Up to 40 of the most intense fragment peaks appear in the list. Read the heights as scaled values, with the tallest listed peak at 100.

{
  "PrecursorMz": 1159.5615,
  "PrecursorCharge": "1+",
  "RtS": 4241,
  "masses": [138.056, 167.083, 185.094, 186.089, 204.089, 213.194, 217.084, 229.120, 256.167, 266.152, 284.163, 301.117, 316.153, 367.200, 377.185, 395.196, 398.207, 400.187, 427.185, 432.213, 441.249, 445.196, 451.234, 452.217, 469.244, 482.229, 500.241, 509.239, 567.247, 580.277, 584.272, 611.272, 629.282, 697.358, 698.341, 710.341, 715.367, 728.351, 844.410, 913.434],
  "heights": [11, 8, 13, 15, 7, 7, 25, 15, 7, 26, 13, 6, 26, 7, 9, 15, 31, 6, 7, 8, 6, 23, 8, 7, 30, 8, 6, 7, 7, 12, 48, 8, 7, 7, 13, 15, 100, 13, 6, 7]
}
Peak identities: 167.083 is internal-PS-H2O, 185.094 is internal-PS, 186.089 is internal-NA, 217.084 is b2, 229.120 is y2-H2O, 266.152 is internal-PSV-H2O, 284.163 is internal-PSV, 301.117 is internal-NAD, 316.153 is b3, 398.207 is internal-PSVN, 400.187 is internal-VNAD, 432.213 is y4, 445.196 is b4, 469.244 is internal-PSVNA, 584.272 is internal-PSVNAD, 611.272 is b6-H2O, 629.282 is b6, 697.358 is y7-H2O, 698.341 is y7-NH3, 710.341 is b7-H2O, 715.367 is y7, 728.351 is b7, 844.410 is y8, 913.434 is b9
Candidates:
#1 SEVEPSVNADL - confident, 99%
Molecular formula: C48H78N12O21
Theoretical neutral mass: 1158.5404 Da
Precursor mass error: +11.9 ppm
Backbone bonds with an ion: 6 of 10
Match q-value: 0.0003
Taxon: Homo sapiens

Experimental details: Taxonomy: Homo sapiens. The sample: strain: HAP1; material: cultured cells; extract: HLA class I immunopeptides (W6/32 immunoprecipitation). No protease was used to prepare these peptides. Acquired on Q Exactive HF with HCD.